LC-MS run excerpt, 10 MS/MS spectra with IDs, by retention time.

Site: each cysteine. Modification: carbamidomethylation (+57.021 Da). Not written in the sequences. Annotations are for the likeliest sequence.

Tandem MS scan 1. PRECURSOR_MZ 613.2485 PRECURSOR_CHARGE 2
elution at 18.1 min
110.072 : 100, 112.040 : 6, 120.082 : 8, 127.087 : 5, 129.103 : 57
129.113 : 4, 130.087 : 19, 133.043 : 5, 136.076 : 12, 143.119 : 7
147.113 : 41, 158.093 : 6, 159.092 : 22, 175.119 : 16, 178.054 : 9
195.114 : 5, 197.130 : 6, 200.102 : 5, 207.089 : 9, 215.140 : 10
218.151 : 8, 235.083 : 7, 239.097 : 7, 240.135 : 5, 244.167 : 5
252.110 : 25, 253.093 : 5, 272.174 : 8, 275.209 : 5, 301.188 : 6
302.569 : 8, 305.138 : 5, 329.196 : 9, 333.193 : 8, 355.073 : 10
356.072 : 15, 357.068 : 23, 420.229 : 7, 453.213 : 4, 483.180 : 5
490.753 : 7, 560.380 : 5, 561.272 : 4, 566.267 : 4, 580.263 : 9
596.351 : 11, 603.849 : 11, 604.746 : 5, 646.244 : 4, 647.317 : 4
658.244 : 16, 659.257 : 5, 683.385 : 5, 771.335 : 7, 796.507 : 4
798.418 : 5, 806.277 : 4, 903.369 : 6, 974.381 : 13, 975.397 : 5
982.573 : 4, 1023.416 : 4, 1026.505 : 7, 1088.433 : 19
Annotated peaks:
imm H: 110.07
imm F: 120.08
y1-H2O: 129.10
y1-NH3: 130.09
imm C(cam): 133.04
y1: 147.11
b2-NH3: 235.08
b2: 252.11
y3: 420.23
y4: 580.26
precursor-NH3++: 604.75
b5: 646.24
b6: 806.28
y7: 974.38
y8: 1088.43
Peptide call: HNCFSCICK (0.99)
Looks chimeric with: VTDHIYCCR [z=2] - y1 175.12, b4 453.21, y4 658.24, y5 771.34, y7 1023.42

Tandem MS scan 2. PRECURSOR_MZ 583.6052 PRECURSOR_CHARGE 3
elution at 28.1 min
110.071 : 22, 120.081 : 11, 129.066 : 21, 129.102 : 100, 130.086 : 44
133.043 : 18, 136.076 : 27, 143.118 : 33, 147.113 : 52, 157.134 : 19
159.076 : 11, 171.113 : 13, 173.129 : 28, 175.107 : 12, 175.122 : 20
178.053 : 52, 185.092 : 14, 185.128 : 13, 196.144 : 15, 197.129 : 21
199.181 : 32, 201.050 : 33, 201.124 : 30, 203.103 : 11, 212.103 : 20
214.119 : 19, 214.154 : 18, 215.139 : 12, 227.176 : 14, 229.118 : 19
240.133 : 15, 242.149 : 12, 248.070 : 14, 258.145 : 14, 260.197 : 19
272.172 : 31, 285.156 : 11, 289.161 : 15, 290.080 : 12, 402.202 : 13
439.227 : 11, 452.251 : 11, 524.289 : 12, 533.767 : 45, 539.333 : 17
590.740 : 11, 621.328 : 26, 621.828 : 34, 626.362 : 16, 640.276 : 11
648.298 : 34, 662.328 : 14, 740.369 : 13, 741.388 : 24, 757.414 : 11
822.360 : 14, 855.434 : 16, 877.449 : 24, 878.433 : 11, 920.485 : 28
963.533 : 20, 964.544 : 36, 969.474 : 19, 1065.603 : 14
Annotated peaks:
y1-H2O: 129.10
y1-NH3: 130.09
imm C(cam): 133.04
y1: 147.11
y3++: 203.10
a2: 214.15
b2: 242.15
y2-H2O: 258.15
b4-H2O: 452.25
y9++: 590.74
y10++: 640.28
Peptide call: QIVEVCEENDKEEK (0.90)

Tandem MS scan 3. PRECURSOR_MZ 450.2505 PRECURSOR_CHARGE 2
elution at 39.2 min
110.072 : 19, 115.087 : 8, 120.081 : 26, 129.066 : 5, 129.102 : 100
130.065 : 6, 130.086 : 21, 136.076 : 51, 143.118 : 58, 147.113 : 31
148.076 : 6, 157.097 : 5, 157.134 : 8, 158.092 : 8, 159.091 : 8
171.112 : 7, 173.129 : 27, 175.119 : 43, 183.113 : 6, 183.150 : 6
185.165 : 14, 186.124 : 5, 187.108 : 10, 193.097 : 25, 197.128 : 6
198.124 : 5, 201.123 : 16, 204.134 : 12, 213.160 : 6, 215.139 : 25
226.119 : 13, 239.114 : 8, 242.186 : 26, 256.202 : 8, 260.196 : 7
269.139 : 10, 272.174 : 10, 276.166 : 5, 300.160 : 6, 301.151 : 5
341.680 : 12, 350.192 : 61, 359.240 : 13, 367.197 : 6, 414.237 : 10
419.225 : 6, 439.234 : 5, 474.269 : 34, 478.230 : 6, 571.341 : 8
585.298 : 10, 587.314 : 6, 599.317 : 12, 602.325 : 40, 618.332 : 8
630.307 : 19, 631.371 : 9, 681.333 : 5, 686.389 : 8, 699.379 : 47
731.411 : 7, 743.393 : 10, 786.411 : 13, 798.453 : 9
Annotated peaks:
y1-NH3: 158.09
a2: 173.13
y1: 175.12
b2-H2O: 183.11
b2: 201.12
y6-NH3++: 341.68
y6++: 350.19
y3: 359.24
y4: 474.27
y5-NH3: 585.30
y5: 602.33
y6: 699.38
y7: 786.41
Peptide call: ISPQDIAR (0.99)

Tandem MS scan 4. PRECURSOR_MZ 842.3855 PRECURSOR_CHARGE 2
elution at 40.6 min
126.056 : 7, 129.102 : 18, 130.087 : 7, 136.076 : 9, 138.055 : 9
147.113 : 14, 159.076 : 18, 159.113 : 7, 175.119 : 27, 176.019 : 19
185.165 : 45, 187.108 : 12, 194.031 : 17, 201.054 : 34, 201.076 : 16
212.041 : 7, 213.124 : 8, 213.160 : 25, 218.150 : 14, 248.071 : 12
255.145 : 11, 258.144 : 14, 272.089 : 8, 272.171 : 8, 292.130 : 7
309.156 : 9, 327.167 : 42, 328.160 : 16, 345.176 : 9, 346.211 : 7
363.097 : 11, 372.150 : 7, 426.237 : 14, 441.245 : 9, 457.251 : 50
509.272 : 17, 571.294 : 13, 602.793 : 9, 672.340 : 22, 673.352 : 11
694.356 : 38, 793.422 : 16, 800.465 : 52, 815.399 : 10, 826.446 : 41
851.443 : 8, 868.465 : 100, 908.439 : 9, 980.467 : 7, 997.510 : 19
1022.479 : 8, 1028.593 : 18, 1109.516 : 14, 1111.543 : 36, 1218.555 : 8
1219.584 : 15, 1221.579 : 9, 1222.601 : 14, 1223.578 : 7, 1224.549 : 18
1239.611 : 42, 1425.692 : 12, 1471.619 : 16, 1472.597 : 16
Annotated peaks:
y1-H2O: 129.10
y1-NH3: 130.09
imm Y: 136.08
y1: 147.11
a2: 185.17
b2: 213.16
y2: 218.15
y3: 346.21
internal SCD: 363.10
y4: 509.27
y6: 694.36
y7: 793.42
y8: 908.44
y9: 1022.48
y10: 1109.52
y11: 1224.55
y13: 1471.62
Peptide call: IVSCDSNDVGQYQAK (0.99)

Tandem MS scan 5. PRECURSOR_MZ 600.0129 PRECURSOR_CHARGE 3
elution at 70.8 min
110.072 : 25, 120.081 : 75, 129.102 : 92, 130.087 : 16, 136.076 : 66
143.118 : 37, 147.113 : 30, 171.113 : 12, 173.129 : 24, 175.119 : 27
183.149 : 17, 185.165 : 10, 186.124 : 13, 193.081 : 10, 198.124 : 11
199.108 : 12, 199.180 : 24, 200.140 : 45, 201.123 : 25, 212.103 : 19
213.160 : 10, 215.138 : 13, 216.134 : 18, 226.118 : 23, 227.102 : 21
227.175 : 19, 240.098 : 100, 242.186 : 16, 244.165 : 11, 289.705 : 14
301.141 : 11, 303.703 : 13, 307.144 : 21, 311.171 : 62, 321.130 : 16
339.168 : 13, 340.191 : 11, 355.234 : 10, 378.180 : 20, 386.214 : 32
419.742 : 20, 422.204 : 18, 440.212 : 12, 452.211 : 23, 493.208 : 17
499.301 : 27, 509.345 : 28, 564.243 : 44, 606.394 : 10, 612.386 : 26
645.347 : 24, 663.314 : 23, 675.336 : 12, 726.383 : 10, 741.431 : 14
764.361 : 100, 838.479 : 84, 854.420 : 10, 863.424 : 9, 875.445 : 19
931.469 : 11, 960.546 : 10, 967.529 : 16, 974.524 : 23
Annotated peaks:
a2: 143.12
b2: 171.11
y1: 175.12
internal GGP: 212.10
b6++: 303.70
y4: 386.21
y8++: 419.74
internal PPQE: 452.21
y5: 499.30
b5: 509.35
b6: 606.39
y6: 612.39
y12++: 645.35
y7: 741.43
y8: 838.48
b9: 960.55
y9: 967.53
Peptide call: LGKPIPPQEPEIIGGPR (0.99)

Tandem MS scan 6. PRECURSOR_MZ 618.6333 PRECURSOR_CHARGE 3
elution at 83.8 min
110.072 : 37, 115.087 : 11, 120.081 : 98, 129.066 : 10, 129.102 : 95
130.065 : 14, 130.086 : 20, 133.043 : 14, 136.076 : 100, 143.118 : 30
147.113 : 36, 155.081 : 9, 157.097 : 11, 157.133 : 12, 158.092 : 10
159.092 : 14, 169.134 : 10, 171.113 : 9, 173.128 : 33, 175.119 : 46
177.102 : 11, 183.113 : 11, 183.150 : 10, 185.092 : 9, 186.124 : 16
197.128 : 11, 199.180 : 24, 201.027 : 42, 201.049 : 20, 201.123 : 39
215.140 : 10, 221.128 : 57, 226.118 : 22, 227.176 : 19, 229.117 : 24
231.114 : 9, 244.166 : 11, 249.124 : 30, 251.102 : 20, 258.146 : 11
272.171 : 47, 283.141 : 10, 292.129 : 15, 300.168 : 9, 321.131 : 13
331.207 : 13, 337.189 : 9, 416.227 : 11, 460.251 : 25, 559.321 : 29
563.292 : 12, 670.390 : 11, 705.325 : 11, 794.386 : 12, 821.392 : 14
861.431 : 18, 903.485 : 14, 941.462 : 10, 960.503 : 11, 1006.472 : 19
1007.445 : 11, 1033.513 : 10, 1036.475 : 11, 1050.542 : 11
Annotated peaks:
imm H: 110.07
imm F: 120.08
y1-NH3: 158.09
y1: 175.12
a2: 221.13
b2-H2O: 231.11
b2: 249.12
internal GTV: 258.15
internal FSG: 292.13
y3: 331.21
y4: 460.25
y5: 559.32
y15-H2O++: 794.39
y9: 903.49
y10-NH3: 1033.51
y10: 1050.54
Peptide call: TFTMGHEFSGTVVEVGR (0.90)

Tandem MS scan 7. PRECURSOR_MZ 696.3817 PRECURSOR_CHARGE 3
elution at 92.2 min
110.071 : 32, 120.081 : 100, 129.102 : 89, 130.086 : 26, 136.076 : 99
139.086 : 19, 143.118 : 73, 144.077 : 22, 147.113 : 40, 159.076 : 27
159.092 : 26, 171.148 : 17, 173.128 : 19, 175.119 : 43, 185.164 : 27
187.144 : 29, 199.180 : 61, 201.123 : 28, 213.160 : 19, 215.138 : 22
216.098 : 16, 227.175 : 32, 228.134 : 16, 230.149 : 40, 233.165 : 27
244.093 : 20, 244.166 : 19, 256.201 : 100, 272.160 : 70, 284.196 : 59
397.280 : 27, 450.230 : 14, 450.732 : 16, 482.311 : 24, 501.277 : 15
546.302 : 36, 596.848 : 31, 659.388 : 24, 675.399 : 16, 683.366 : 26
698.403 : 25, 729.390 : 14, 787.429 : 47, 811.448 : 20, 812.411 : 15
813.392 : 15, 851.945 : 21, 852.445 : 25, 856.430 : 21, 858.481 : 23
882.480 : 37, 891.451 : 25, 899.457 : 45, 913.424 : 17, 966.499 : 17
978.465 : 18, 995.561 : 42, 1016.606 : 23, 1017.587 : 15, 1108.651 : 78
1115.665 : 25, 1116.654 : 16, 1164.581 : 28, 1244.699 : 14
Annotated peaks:
y1-H2O: 129.10
y1-NH3: 130.09
y1: 147.11
b2: 159.08
a3: 244.17
b3: 272.16
y6: 675.40
y16++: 787.43
y17++: 851.95
y17++ isotope: 852.45
y9: 1016.61
y10: 1115.67
y11: 1244.70
Peptide call: TGLLEGGGSAEVELVKGETIK (0.90)

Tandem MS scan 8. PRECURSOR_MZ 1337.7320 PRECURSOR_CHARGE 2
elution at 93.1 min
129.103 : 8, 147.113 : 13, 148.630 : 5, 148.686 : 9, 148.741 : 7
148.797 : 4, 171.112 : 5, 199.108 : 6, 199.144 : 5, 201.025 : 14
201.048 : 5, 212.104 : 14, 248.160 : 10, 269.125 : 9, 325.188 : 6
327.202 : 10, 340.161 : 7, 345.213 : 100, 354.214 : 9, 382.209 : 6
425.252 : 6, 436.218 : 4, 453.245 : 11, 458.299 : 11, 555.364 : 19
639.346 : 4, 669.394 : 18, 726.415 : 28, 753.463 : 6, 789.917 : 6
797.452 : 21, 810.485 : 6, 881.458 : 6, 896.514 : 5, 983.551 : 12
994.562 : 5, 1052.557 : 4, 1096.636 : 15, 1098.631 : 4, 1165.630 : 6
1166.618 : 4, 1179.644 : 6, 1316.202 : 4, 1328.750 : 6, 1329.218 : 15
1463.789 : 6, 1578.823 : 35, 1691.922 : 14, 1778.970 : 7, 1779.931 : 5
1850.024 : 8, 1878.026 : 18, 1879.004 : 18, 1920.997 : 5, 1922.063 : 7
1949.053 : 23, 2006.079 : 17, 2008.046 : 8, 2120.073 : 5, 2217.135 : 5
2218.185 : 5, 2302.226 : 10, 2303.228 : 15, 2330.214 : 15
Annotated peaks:
y1-H2O: 129.10
y1: 147.11
internal VA: 171.11
internal PT: 199.11
b2: 199.14
internal PN: 212.10
y2: 248.16
internal GPN: 269.13
internal PNI: 325.19
y3-H2O: 327.20
internal AGPN: 340.16
y3: 345.21
internal GPNI: 382.21
y4: 458.30
b5: 555.36
y6: 669.39
y7: 726.42
b7: 753.46
b16++: 789.92
y8: 797.45
b8: 810.49
b18-NH3++: 881.46
y9: 896.51
y10: 983.55
b10: 994.56
y11: 1096.64
b24++: 1165.63
b12: 1179.64
precursor-NH3++: 1329.22
b15: 1463.79
b16: 1578.82
b17: 1691.92
a19: 1850.02
b19: 1878.03
b20: 1949.05
b21: 2006.08
y22: 2120.07
b23: 2217.14
b24: 2330.21
Peptide call: VVISRPTGPSGQGNLDISVAGPNIPTK (0.99)

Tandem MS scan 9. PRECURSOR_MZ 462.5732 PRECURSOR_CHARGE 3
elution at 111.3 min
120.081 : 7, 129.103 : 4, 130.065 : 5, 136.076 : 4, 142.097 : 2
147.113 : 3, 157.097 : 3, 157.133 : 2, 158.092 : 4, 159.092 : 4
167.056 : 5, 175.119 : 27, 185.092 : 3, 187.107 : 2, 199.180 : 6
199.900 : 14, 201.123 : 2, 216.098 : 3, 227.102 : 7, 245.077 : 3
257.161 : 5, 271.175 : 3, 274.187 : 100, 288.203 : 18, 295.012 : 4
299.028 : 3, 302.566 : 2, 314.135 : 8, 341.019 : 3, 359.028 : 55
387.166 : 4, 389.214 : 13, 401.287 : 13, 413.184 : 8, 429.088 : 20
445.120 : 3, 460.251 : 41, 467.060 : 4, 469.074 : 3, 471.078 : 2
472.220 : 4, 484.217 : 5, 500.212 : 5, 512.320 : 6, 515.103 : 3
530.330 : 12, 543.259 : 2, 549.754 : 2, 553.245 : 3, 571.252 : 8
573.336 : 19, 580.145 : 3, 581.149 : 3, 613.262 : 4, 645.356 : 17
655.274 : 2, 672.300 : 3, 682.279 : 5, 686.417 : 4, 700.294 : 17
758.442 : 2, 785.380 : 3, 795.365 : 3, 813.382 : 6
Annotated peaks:
a2: 157.10
y1-NH3: 158.09
imm W: 159.09
y1: 175.12
b2: 185.09
internal PE: 227.10
y2-NH3: 257.16
y2: 274.19
b3: 314.14
internal EWA: 387.17
y3: 389.21
internal PEW: 413.18
y4: 460.25
a4: 472.22
internal PEWA: 484.22
b4: 500.21
a5: 543.26
b5-H2O: 553.25
b5: 571.25
y5: 573.34
internal PEWAE: 613.26
a6: 672.30
b6-H2O: 682.28
y6: 686.42
b6: 700.29
a7: 785.38
b7-H2O: 795.37
b7: 813.38
Peptide call: SPEWAELIADVR (0.99)

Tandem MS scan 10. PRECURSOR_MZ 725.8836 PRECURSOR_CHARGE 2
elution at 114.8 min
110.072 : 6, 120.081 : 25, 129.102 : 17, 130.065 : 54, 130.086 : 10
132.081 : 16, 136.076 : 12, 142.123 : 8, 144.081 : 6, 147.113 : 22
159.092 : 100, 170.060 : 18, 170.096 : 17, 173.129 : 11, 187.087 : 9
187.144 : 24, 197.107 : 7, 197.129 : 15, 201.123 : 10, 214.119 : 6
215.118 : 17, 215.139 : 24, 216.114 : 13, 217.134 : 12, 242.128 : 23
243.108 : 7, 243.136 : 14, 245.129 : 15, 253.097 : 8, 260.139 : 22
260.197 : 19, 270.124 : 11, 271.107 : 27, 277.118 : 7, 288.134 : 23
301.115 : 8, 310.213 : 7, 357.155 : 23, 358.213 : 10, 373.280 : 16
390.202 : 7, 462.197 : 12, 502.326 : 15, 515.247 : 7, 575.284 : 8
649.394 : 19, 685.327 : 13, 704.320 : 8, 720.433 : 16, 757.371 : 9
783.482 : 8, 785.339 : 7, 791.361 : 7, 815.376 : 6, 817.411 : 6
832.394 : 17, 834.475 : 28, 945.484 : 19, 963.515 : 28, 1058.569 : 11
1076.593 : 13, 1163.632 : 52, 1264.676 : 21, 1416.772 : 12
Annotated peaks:
imm F: 120.08
y1-H2O: 129.10
y1-NH3: 130.09
y1: 147.11
imm W: 159.09
internal SL-CO: 173.13
internal SL: 201.12
internal LE-CO: 215.14
internal LE: 243.14
a2: 260.14
y2: 260.20
b2-H2O: 270.12
internal FE: 277.12
b2: 288.13
b3-H2O: 357.16
y3: 373.28
internal FEI: 390.20
internal ENAF: 462.20
y4: 502.33
y5: 649.39
y6: 720.43
b7-NH3: 785.34
y7: 834.48
y8: 963.52
y9: 1076.59
y10: 1163.63
y11: 1264.68
Peptide call: WTSLENAFEILK (0.99)

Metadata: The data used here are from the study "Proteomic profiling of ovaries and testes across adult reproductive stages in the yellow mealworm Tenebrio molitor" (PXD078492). Sample organism: Tenebrio molitor. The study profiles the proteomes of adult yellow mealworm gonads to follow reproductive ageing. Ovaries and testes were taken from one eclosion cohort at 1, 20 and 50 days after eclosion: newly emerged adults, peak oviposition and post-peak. Digested with trypsin. Acquisition details: instrument Q Exactive HF, fragmentation HCD.